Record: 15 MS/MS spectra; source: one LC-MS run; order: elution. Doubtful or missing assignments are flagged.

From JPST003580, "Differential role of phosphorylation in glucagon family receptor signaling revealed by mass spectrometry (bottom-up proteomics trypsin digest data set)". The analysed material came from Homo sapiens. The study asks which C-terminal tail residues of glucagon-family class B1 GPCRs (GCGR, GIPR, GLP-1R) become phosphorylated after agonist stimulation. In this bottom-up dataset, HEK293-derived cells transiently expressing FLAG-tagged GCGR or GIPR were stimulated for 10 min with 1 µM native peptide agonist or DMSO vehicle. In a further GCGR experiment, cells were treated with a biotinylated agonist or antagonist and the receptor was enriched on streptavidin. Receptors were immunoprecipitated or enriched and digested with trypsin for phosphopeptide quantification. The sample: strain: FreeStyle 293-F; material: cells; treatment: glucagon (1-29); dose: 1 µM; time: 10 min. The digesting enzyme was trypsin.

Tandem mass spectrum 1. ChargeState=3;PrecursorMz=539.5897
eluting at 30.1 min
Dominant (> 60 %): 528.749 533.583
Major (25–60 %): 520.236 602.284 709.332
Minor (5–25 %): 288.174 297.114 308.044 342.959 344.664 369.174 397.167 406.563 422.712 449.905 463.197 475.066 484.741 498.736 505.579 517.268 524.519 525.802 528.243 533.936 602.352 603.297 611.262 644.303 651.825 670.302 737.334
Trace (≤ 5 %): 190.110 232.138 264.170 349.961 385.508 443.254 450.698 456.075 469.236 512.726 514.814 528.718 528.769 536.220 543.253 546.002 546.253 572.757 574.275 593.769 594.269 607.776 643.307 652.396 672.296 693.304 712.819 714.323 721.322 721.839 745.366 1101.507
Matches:
- QADVFPDRDH(+57.02)FGR [possible, 60%]
- QADVFPDRD(+57.02)HFGR [unlikely, 15%]
Too few site-determining ions to place the modification firmly.
Labelled peaks for the first candidate: 190.110 y3++; 232.138 y2+; 297.114 b3-H2O+; 344.664 y5++; 397.167 b4-NH3+; 422.712 y6++; 520.236 y8-NH3++; 528.749 y8++; 533.583 p-H2O+++; 543.253 b5-H2O+; 593.769 y9-NH3++; 594.269 y9-NH3++ 13C; 602.284 y9++; 611.262 b10-NH3++; 643.307 y10-NH3++; 651.825 y10++; 670.302 y5-H2O+; 693.304 b11++; 709.332 y11++; 712.819 b12-H2O++; 721.839 b12++

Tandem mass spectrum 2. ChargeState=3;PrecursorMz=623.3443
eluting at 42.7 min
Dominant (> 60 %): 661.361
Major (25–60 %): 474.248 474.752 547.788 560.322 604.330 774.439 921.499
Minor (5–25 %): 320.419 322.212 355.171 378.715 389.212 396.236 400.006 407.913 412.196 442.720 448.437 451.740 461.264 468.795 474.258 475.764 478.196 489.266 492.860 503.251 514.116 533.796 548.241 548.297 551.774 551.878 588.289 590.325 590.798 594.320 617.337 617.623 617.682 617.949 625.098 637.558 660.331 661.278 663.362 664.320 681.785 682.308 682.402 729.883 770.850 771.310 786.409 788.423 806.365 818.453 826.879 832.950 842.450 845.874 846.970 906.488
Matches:
- SVQRPLHEFITAVQSR [likely, 75%]
Labelled peaks: 378.715 y7-H2O++; 461.264 y8++; 474.258 b8++; 547.788 b9++; 560.322 y5+; 594.320 y10++; 604.330 b10++; 617.337 p-H2O+++; 661.361 y6+; 774.439 y7+; 818.453 b7+; 832.950 y14-NH3++; 921.499 y8+

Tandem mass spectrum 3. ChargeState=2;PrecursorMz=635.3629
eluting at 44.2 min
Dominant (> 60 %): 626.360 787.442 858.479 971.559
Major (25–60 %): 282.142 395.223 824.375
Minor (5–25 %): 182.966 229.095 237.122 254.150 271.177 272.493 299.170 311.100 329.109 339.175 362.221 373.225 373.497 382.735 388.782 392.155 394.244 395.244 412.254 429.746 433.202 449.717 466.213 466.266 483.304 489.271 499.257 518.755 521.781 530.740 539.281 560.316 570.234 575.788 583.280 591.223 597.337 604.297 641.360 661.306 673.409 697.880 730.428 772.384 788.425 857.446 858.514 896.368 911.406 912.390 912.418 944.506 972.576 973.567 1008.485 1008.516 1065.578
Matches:
- (+57.02)-QLLAGGIAGAVSR [likely, 65%]
Labelled peaks: 271.177 a2+; 282.142 b2-NH3+; 299.170 b2+; 394.244 b3-H2O+; 395.223 b3-NH3+; 412.254 b3+; 429.746 y10++; 466.266 b4-NH3+; 489.271 y5+; 560.316 y6+; 597.337 b6+; 626.360 p-H2O++; 673.409 y7+; 730.428 y8+; 787.442 y9+; 858.479 y10+; 971.559 y11+

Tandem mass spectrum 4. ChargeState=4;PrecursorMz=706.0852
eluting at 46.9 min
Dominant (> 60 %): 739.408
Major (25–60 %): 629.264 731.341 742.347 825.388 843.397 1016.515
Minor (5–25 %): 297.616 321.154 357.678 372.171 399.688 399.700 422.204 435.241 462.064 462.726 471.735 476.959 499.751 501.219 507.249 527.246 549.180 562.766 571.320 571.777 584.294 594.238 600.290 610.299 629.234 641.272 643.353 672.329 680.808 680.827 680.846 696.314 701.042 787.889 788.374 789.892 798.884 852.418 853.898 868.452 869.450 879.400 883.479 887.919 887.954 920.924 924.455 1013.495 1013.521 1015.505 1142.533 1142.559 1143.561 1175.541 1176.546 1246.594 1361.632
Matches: no reliable match

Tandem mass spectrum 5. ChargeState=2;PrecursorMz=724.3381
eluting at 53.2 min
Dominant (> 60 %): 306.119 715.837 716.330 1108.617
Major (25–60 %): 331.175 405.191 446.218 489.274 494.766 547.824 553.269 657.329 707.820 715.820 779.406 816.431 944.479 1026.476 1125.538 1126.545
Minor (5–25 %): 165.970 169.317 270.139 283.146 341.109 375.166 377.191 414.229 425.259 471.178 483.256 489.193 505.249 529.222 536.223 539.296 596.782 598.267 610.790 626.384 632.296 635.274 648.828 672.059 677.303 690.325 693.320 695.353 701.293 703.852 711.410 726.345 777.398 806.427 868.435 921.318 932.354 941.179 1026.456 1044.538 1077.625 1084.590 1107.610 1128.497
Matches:
- (+57.02)-QHVTEAFQFHF [unlikely, 20%]
- QH(+57.02)VTEAFQFHF [unlikely, 20%]
Too few site-determining ions to place the modification firmly.
Labelled peaks for the first candidate: 306.119 b2-NH3+; 405.191 b3-NH3+; 505.249 b4-H2O+; 635.274 b5-NH3+; 715.820 p-NH3++; 1026.476 y8+; 1125.538 y9+; 1126.545 y9+ 13C; 1128.497 b9-NH3+

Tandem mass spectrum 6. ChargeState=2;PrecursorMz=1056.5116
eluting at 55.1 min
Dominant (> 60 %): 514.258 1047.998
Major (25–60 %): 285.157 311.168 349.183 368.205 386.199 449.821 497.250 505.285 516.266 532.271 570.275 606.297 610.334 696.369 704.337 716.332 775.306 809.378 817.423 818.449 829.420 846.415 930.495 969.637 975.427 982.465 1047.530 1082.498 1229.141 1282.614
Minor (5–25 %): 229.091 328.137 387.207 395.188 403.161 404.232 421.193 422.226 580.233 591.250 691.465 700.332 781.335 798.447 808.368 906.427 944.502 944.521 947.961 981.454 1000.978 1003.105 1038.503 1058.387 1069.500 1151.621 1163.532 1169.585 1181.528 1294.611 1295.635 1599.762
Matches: no peptide assigned

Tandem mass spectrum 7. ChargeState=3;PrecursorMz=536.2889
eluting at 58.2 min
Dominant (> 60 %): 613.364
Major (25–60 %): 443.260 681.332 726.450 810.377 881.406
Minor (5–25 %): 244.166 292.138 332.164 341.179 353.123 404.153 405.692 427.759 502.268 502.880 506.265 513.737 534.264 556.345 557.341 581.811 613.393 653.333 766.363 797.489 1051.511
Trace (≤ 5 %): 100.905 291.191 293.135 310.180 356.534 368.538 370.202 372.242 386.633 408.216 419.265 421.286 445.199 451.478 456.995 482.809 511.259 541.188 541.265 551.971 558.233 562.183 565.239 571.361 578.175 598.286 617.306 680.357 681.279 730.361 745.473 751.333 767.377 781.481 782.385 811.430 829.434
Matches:
- (+57.02)-HPELFEALGIAQPK [possible, 40%]
- H(+57.02)PELFEALGIAQPK [unlikely, 30%]
Too few site-determining ions to place the modification firmly.
Labelled peaks for the first candidate: 244.166 y2+; 292.138 b2+; 332.164 b5-H2O++; 405.692 b6++; 443.260 y4+; 534.264 b4+; 556.345 y5+; 613.364 y6+; 653.333 a5+; 681.332 b5+; 726.450 y7+; 782.385 a6+; 797.489 y8+; 810.377 b6+; 881.406 b7+; 1051.511 b9+

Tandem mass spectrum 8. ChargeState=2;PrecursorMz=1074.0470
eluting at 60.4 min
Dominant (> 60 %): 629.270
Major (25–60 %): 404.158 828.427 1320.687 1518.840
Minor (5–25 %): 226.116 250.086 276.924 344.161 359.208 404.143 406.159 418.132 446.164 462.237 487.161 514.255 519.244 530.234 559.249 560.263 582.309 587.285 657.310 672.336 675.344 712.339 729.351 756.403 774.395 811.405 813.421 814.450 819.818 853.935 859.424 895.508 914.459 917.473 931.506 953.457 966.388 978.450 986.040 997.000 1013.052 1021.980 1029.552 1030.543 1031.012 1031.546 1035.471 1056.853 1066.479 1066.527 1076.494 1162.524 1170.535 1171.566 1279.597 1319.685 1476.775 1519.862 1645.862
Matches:
- (+57.02)-LC(+57.02)DLLGVPRPQLVPQPGAC(+57.02) [likely, 75%]
Labelled peaks: 226.116 internal PQ; 250.086 y2+; 404.158 y4+; 446.164 b3+; 559.249 b4+; 629.270 y6+; 672.336 b5+; 729.351 b6+; 828.427 b7+; 1066.527 y10+; 1319.685 y12+; 1320.687 y12+ 13C; 1518.840 b13+

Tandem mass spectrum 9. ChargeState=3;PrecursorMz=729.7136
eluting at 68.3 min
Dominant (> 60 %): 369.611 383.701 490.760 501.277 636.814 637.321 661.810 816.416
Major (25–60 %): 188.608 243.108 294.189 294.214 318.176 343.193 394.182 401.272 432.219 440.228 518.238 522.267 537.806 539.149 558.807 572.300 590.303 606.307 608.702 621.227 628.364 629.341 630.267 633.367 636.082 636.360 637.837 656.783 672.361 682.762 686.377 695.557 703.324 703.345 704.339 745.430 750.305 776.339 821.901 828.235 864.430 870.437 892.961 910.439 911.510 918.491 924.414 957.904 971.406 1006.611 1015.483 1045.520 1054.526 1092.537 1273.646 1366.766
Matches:
- (+57.02)-LFNLVHQAYEVLSDPQTR [likely, 70%]
Labelled peaks: 318.176 b2+; 432.219 b3+; 490.760 b8++; 501.277 y4+; 572.300 b9++; 636.814 b10++; 637.321 b10++ 13C; 703.345 y6+; 816.416 y7+; 821.901 y14++

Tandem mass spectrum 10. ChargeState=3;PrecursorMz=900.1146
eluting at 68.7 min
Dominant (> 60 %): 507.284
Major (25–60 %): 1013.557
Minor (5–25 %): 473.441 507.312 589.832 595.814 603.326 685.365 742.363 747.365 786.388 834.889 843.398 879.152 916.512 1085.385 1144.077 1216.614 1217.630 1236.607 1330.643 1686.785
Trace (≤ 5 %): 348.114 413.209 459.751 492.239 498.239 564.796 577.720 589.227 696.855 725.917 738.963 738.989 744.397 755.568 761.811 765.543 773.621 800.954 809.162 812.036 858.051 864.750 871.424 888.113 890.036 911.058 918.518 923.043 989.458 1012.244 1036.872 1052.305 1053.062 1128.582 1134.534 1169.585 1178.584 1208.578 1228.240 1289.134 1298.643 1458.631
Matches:
- NLGQVLLH(+57.02)C(+57.02)LYDSDPPTLLETSR [unlikely, 25%]
- (+57.02)-NLGQVLLHC(+57.02)LYDSDPPTLLETSR [unlikely, 10%]
Too few site-determining ions to place the modification firmly.
Labelled peaks for the first candidate: 413.209 b4+; 492.239 y4+; 507.284 y9++; 564.796 y10++; 603.326 b10++; 742.363 b12++; 747.365 y13++; 834.889 b14-NH3++; 843.398 b14++; 916.512 y8+; 1013.557 y9+; 1128.582 y10+; 1330.643 y12+

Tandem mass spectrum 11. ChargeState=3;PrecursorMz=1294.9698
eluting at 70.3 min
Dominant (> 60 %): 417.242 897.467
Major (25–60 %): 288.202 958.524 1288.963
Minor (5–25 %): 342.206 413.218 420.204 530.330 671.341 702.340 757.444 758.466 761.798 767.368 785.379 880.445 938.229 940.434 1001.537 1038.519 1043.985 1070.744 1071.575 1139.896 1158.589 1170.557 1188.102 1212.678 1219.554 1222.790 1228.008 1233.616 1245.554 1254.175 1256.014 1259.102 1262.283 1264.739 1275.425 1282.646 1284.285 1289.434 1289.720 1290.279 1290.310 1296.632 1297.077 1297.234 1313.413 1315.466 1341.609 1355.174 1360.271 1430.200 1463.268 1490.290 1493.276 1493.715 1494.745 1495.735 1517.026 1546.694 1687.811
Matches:
- ILDVNDNIPYMEQSSYTIEIQEN(+0.98)TLNSNLLEIR [possible, 40%]
- ILDVNDNIPYMEQ(+0.98)SSYTIEIQENTLNSNLLEIR [unlikely, 30%]
- ILDVNDNIPYMEQSSYTIEIQ(+0.98)ENTLNSNLLEIR [unlikely, 15%]
Too few site-determining ions to place the modification firmly.
Labelled peaks for the first candidate: 288.202 y2+; 342.206 b3+; 417.242 y3+; 530.330 y4+; 757.444 y6+; 767.368 b7-NH3+; 880.445 b8-NH3+; 897.467 b8+; 958.524 y8+; 1233.616 y21++; 1288.963 p-H2O+++; 1355.174 y23-NH3++; 1493.715 y25++

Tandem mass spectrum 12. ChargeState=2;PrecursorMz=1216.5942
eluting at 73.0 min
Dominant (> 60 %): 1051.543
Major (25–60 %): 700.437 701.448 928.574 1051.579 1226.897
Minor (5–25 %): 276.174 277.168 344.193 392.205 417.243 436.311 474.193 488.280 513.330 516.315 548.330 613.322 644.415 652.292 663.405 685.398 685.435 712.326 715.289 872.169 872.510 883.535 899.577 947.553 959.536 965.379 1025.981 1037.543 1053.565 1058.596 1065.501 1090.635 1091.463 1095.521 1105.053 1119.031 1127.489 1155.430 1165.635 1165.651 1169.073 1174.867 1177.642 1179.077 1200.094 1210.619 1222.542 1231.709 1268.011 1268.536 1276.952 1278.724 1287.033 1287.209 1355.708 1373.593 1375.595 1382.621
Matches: none found

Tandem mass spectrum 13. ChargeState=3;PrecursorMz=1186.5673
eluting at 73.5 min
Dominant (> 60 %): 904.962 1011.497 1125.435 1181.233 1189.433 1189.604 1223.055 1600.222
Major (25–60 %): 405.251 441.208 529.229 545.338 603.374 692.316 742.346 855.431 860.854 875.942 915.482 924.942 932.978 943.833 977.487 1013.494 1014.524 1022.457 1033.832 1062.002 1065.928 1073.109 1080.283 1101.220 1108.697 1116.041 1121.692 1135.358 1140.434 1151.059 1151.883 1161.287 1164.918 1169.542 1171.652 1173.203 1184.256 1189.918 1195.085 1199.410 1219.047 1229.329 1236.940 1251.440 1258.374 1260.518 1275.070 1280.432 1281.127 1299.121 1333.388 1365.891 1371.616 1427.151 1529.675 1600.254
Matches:
- DPFN(+0.98)PFELTNHAVLLVGYGTDSASGMDYWIVK [possible, 50%]
- DPFNPFELTN(+0.98)HAVLLVGYGTDSASGMDYWIVK [unlikely, 10%]
- DPFNPFELTNHAVLLVGYGTDSASGMDYWIVK as its M+1 isotope [unlikely, 10%]
Labelled peaks for the first candidate: 545.338 y4+; 742.346 b13++; 855.431 b15++; 904.962 b16++; 924.942 y17++; 1011.497 y8+; 1195.085 b22++; 1299.121 y24++; 1371.616 y12+; 1529.675 y14+; 1600.222 b29++

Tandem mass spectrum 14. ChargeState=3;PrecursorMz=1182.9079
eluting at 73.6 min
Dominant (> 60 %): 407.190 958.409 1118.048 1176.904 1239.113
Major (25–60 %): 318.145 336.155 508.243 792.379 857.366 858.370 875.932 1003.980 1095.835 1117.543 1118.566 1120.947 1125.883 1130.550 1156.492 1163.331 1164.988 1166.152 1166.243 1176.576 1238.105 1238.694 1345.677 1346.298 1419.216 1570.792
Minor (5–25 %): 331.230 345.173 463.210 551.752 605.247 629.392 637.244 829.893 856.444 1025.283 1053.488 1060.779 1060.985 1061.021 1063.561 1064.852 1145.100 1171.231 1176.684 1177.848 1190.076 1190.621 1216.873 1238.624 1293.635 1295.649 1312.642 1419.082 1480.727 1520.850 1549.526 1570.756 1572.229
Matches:
- ATYATSDFTLLELNNAANPAFN(+0.98)LFWAGWDRR [possible, 50%]
- ATYATSDFTLLELNNAAN(+0.98)PAFNLFWAGWDRR [unlikely, 20%]
- ATYATSDFTLLELNN(+0.98)AANPAFNLFWAGWDRR [unlikely, 5%]
Too few site-determining ions to place the modification firmly.
Labelled peaks for the first candidate: 318.145 b3-H2O+; 336.155 b3+; 345.173 y5++; 407.190 b4+; 508.243 b5+; 857.366 b8+; 875.932 y14++; 958.409 b9+; 1003.980 y17++; 1053.488 b10-H2O+; 1061.021 y18++; 1117.543 y19++; 1176.904 p-H2O+++; 1238.624 y21++; 1345.677 y23++; 1419.216 y24++; 1570.756 y27++

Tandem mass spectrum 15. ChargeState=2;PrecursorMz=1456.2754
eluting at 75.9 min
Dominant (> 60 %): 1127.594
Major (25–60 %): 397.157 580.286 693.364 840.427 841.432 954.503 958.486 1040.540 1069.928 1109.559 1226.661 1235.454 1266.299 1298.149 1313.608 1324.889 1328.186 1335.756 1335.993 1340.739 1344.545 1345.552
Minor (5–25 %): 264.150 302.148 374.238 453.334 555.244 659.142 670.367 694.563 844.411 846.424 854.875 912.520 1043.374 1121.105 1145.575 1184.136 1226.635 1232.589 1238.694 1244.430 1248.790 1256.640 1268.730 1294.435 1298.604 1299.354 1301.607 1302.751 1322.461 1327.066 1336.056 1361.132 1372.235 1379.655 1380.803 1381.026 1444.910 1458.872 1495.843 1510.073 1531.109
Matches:
- (+57.02)-LFFDLFLSSFQGLLVAVLYC(+57.02)FLNK [possible, 40%]
Labelled peaks: 374.238 y3+; 580.286 b4+; 693.364 b5+; 840.427 b6+; 844.411 y6+; 1040.540 b8+; 1109.559 b9-H2O+; 1127.594 b9+; 1226.661 y10+; 1256.640 b10-H2O+